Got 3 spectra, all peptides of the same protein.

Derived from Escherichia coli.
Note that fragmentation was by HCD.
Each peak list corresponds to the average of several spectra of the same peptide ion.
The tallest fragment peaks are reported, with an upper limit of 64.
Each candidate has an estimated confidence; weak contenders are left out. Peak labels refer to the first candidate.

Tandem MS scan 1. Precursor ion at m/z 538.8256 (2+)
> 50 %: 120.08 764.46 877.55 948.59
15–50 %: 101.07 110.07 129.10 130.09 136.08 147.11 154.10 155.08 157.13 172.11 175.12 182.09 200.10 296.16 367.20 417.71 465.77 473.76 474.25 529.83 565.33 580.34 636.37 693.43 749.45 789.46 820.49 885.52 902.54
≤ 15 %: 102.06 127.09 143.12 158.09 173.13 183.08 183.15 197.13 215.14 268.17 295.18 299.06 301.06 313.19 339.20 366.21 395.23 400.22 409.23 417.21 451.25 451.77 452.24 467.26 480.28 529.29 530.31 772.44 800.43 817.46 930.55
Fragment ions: 339.20 is y3 +GLK-[+21.9819] | 467.26 is y4 +Q | 580.34 is y5 +L | 693.43 is y6 +I | 764.46 is y7 +A | 877.55 is y8 +L | 948.59 is y9 +A | 200.10 is b2 +QA | 313.19 is b3 +L | 182.09 is b2-18 | 183.08 is b2-17 | 295.18 is b3-18 | 296.16 is b3-17 | 366.21 is b4-18 | 367.20 is b4-17 | 480.28 is b5-17 | 101.07 is a1 | 172.11 is a2 | 529.83 is precursor-18^2 | 530.31 is precursor-17^2
ID: QALAILQGLK with a sodium ion in place of a proton (+21.982 Da); the site is not settled - secure, 99%

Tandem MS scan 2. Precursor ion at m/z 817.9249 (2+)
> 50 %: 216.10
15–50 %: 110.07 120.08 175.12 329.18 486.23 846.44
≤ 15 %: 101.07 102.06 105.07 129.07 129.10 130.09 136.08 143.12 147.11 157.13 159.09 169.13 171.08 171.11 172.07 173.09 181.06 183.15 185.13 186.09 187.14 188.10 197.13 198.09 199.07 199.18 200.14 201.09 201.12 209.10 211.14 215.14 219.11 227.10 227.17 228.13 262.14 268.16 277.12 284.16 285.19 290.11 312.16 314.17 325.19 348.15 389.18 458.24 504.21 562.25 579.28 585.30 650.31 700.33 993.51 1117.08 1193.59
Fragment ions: 147.11 is y1 +K | 262.14 is y2 +D | 579.28 is y4 +WV[+31.9898] | 650.31 is y5 +A | 846.44 is y7 +PV | 993.51 is y8 +F | 1193.59 is y10 +AE | 216.10 is b2 +TN | 329.18 is b3 +I | 129.10 is y1-18 | 130.09 is y1-17 | 562.25 is y4-17 | 198.09 is b2-18 | 199.07 is b2-17 | 312.16 is b3-17 | 188.10 is a2 | 143.12 is internal-VA-28 | 157.13 is internal-LA-28 | 169.13 is internal-PV-28 | 171.11 is internal-VA | 173.09 is internal-AE-28 | 185.13 is internal-LA | 197.13 is internal-PV | 199.18 is internal-IL-28 | 200.14 is internal-NI-28 | 201.09 is internal-AE | 227.17 is internal-IL | 228.13 is internal-NI | 268.16 is internal-PVA | 277.12 is internal-EF | 314.17 is internal-LAE | 348.15 is internal-AEF | 389.18 is internal-AWV[+31.9898] | 504.21 is internal-AWV[+31.9898]D | 585.30 is internal-PVAWV[+31.9898] | 700.33 is internal-PVAWV[+31.9898]D | 102.06 is Imm-E | 120.08 is Imm-F | 159.09 is Imm-W
ID: TNILAEFPVAWV[+31.9898]DK - secure, 99%

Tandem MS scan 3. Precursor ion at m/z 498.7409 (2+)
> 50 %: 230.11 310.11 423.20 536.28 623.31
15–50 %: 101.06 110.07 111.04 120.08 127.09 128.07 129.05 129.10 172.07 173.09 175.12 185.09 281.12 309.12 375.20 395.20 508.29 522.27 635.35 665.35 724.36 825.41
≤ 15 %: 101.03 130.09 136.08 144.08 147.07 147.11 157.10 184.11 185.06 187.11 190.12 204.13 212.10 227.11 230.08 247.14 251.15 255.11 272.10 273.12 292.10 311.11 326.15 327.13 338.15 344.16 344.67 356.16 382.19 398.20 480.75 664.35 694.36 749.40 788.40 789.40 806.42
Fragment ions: 175.12 is y1 +R | 375.20 is y3 +AE | 522.27 is y4 +F | 623.31 is y5 +T | 724.36 is y6 +T | 825.41 is y7 +T | 101.03 is b1 +[+43.0058]-G | 172.07 is b2 +A | 273.12 is b3 +T | 255.11 is b3-18 | 356.16 is b4-18 | 144.08 is a2 | 120.08 is Imm-F
ID: [+43.0058]-GATTTFAER - secure, 99%

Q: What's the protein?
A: Thiosulfate-binding protein (cysP, P16700).

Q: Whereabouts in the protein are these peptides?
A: QALAILQGLK (72-81), GATTTFAER (200-208), TNILAEFPVAWVDK (240-253).

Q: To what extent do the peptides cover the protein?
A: They cover 10% of the protein, 33 of its 338 residues.